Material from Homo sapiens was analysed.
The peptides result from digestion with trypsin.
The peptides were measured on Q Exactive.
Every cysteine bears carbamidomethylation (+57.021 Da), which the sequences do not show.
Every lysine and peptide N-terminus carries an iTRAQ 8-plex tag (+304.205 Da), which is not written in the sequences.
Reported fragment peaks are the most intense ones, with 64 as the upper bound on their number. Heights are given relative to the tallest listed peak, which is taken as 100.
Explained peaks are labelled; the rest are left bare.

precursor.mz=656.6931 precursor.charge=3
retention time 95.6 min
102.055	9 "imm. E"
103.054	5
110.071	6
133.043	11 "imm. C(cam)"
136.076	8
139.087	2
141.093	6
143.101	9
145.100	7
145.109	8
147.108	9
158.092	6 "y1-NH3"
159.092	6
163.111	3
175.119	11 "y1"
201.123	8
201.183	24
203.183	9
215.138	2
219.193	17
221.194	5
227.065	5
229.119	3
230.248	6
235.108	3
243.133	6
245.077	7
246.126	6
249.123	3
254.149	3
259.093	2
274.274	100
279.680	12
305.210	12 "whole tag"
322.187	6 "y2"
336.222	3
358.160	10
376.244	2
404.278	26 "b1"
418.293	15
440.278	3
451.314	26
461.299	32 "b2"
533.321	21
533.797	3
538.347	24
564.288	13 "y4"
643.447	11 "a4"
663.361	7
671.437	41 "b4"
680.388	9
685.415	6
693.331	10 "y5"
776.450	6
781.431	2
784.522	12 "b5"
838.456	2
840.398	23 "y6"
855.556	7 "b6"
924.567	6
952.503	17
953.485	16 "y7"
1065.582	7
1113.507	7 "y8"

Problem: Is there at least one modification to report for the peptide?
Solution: Modifications to report: none.

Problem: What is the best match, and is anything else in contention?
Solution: VGPLLACLFENQFR (prob. 99%)
Apparently also in the isolation window: LDFTGNLIEDIEDGTFSK [z=4] - 451.314 y1 | 533.321 b2 | 538.347 y2 | 680.388 b3 | 685.415 y3 | 838.456 b5 | 952.503 b6 | 1065.582 b7